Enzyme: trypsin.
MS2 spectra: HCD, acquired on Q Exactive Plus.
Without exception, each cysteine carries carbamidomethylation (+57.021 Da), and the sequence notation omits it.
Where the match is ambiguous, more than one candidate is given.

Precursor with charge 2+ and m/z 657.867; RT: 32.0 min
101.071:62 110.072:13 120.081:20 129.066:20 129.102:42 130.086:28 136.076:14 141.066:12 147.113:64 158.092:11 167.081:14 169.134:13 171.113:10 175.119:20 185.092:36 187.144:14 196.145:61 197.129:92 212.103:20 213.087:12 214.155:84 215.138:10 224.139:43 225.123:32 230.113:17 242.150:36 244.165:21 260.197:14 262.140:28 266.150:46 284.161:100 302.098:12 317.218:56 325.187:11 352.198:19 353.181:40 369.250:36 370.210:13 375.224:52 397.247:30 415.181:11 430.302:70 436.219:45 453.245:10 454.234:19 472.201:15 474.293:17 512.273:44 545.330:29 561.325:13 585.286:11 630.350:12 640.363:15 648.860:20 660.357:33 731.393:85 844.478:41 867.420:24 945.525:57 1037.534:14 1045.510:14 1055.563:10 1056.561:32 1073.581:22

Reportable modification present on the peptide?
Negative.

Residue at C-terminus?
Lysine, K.

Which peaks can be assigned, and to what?
197.129 [internal TL-H2O], 731.393 [y7], 214.155 [a2], 430.302 [y4], 147.113 [y1], 101.071 [a1], 945.525 [y9], 317.218 [y3], 224.139 [b2-H2O], 129.102 [y1-H2O], 844.478 [y8], 353.181 [b3-NH3], 242.150 [b2], 660.357 [y6], 225.123 [b2-NH3], 1056.561 [y10-NH3], 545.330 [y5], 130.086 [y1-NH3], 867.420 [b8-H2O], 1073.581 [y10], 648.860 [prec-H2O 2+], 212.103 [internal QT-H2O], 454.234 [b4-NH3], 352.198 [b3-H2O], 230.113 [internal QT], 260.197 [y2], 187.144 [internal TL-CO], 1037.534 [b10-H2O], 370.210 [b3], 302.098 [internal ADD], 415.181 [internal LADD], 453.245 [b4-H2O], 215.138 [internal TL], 171.113 [internal IG]

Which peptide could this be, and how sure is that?
#1 QLQTLADDIGLK (prob. 98%)

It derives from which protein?
Signal recognition particle protein (ffh, A0A291IGD2, Methylomonas koyamae), residues 147 to 158.

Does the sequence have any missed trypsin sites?
The peptide contains none.

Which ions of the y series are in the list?
y1, y2, y3, y4, y5, y6, y7, y8, y9 and y10.

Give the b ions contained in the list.
b2 and b3.